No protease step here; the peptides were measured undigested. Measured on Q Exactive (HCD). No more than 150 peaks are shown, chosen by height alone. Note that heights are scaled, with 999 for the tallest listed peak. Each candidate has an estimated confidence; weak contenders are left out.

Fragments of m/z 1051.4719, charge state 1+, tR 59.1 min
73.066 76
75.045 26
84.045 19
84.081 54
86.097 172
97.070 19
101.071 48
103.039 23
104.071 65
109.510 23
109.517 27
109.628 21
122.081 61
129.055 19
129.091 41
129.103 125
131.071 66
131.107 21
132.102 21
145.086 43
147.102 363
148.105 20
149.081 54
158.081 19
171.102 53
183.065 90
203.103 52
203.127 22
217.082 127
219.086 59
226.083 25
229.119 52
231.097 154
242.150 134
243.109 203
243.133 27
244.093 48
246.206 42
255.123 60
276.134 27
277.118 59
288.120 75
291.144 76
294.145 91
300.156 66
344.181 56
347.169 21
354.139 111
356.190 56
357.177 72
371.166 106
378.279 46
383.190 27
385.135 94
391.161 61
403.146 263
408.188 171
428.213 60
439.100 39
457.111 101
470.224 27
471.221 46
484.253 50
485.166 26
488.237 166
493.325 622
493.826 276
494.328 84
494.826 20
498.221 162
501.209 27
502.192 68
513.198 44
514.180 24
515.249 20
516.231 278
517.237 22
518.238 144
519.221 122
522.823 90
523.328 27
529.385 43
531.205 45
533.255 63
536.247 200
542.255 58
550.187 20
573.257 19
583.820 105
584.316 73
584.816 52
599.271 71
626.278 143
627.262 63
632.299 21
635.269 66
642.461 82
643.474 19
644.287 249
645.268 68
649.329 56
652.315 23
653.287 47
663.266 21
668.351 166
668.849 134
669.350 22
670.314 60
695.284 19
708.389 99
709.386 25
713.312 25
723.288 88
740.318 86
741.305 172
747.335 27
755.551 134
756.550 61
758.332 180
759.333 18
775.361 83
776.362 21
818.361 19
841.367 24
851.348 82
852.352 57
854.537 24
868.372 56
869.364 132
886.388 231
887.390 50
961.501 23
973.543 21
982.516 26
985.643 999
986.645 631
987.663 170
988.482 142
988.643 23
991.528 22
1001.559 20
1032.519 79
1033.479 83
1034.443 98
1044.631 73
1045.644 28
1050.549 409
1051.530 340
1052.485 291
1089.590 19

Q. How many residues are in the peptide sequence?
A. Number of residues: 9.

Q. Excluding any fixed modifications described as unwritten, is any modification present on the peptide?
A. Nope.

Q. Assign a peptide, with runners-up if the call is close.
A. SEADLQNQF
Posterior probability: 99%

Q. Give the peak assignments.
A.
E-H2O immonium 84.045
L/I immonium 86.097
Q immonium 101.071
b2 217.082
y2-H2O 276.134
b3 288.120
y2 294.145
int. ADL 300.156
int. LQN 356.190
int. DLQ 357.177
int. QNQ 371.166
b4-H2O 385.135
b4 403.146
y3 408.188
int. ADLQ 428.213
int. DLQN 471.221
int. LQNQ 484.253
a5 488.237
b5-H2O 498.221
b5 516.231
b5+i 517.237
y4-H2O 518.238
y4-NH3 519.221
y4 536.247
b6-H2O 626.278
b6-NH3 627.262
y5-NH3 632.299
b6 644.287
y5 649.329
b7-H2O 740.318
b7-NH3 741.305
y6-NH3 747.335
b7 758.332
b7+i 759.333
y7-NH3 818.361
b8-H2O 868.372
b8-NH3 869.364
b8 886.388
b8+i 887.390
prec-NH3 1034.443

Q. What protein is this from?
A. Nucleolar protein 8 (NOL8, Q76FK4), residues 20 to 28.

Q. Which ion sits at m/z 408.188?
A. m/z 408.188 is due to y3, that is, the last 3 residues (NQF), charge 1+.

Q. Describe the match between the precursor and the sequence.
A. The calculated m/z comes out at 1051.4691, for an error of +2.7 ppm.

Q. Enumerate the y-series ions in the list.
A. y2, y3, y4 and y5.